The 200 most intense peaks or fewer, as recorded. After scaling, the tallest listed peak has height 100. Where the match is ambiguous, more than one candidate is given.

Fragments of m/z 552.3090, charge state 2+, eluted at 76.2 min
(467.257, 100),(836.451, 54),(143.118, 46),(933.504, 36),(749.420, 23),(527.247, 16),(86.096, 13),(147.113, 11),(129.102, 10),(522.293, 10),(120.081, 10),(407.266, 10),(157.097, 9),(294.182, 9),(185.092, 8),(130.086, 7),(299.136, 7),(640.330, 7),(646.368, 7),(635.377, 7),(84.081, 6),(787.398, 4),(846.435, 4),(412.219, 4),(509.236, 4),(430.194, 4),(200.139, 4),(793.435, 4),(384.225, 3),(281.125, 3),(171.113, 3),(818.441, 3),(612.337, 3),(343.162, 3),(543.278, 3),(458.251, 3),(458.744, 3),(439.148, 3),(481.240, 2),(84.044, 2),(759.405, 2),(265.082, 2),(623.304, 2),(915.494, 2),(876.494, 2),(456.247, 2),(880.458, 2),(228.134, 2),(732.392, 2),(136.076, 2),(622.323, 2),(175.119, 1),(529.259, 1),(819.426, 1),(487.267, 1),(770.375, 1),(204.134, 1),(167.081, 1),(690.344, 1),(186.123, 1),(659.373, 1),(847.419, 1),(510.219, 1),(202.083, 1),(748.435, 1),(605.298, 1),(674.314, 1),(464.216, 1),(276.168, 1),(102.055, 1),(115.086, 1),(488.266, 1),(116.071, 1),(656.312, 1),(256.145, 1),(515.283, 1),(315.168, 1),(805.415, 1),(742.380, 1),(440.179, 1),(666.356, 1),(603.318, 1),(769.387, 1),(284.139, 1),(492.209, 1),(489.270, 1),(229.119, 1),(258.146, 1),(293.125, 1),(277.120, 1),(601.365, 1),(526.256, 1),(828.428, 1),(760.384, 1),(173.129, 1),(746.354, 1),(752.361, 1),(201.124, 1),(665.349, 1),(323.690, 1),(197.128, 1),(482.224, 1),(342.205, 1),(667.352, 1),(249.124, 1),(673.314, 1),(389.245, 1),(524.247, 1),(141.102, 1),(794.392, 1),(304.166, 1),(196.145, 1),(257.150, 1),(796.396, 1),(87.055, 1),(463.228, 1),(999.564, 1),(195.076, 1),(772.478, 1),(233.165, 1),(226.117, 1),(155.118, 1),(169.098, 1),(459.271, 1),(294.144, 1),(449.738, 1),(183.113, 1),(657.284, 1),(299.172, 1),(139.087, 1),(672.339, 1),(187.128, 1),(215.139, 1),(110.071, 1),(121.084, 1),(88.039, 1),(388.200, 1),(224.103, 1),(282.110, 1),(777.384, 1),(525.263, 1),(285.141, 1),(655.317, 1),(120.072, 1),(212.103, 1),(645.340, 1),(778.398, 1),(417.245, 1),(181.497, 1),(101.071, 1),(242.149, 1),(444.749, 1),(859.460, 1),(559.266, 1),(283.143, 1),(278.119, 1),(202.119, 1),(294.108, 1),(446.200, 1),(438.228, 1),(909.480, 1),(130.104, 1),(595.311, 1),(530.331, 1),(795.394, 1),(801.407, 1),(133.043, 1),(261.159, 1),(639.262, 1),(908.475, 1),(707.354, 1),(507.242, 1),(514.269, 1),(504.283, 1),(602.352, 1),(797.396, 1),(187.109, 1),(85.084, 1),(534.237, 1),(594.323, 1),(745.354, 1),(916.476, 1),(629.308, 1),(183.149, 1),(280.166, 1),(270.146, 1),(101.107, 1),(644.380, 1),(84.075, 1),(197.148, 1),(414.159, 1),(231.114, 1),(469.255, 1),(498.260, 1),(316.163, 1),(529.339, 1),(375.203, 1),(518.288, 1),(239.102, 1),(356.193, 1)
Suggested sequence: GIPSNIDLFK - 0.99
Chemical formula: C51H82N12O15; Calculated monoisotopic mass: 1102.6023 Da; Error: +1.1 ppm; Bond coverage: 8 of 9; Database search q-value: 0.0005; From protein: Uncharacterized protein (KIW84_015818, A0A9D5H117); Location: 580-589; Precursor neutral mass: 1102.603 Da; Stretches of unproven order: G1-I2
Fragment annotation: 147.113: y1, 294.182: y2, 407.266: y3, 522.293: y4, 635.377: y5, 749.420: y6, 836.451: y7, 933.504: y8, 467.257: y8++, 171.113: b2, 129.102: y1-H2O, 130.086: y1-NH3, 504.283: y4-H2O, 732.392: y6-NH3, 818.441: y7-H2O, 819.426: y7-NH3, 915.494: y8-H2O, 916.476: y8-NH3, 458.251: y8-H2O++, 458.744: y8-NH3++, 515.283: y9-NH3++, 143.118: a2, 157.097: internal PS-CO, 167.081: internal PS-H2O, 185.092: internal PS, 200.139: internal NI-CO, 201.124: internal ID-CO, 202.083: internal SN, 228.134: internal NI, 229.119: internal ID, 233.165: internal LF-CO, 261.159: internal LF, 281.125: internal PSN-H2O, 299.136: internal PSN, 315.168: internal SNI, 342.205: internal IDL, 343.162: internal NID, 412.219: internal IPSN, 430.194: internal SNID, 456.247: internal NIDL, 489.270: internal IDLF, 527.247: internal PSNID, 640.330: internal PSNIDL, 84.081: immonium K-NH3, 86.096: immonium L/I, 87.055: immonium N, 88.039: immonium D, 101.107: immonium K, 120.081: immonium F, 85.084: immonium K-NH3 iso1, 121.084: immonium F iso1, 130.104: y1-H2O iso1

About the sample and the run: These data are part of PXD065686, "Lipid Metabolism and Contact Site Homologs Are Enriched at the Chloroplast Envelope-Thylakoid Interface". Organism(s): Lathyrus oleraceus. Recorded for this sample: material: chloroplast membrane fraction; extract: sucrose gradient membrane fraction, in-gel tryptic digest. Protease: trypsin. Run on Orbitrap Eclipse.